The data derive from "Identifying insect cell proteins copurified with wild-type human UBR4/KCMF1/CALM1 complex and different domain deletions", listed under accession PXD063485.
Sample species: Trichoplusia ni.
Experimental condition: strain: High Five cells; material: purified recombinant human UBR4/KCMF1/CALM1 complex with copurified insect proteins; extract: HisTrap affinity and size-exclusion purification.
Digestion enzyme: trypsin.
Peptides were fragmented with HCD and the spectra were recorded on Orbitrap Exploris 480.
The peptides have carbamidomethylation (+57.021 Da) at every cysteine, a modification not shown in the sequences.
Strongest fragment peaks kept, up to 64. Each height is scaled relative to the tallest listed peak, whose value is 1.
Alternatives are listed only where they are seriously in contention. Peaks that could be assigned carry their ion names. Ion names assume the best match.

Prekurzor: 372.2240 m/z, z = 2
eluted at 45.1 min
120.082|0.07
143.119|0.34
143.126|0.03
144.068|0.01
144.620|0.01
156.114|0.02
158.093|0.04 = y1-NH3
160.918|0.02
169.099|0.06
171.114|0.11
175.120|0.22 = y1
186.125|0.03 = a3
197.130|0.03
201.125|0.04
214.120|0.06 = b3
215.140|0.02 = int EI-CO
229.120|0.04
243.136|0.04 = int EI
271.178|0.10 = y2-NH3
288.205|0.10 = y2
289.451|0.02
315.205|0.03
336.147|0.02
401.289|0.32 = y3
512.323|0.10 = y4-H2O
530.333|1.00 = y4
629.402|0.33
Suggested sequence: AAAEILR
Est. probability: 0.95
Formula: C32H58N10O10
Calculated mass: 742.4337 Da
Error: -0.4 ppm
Matched intensity: 63%
Cleavages seen: 4 of 6
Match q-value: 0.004
Protein match: Talin-1 isoform X1 (LOC113499982, A0A7E5W6Y1)
Location: 1071-1077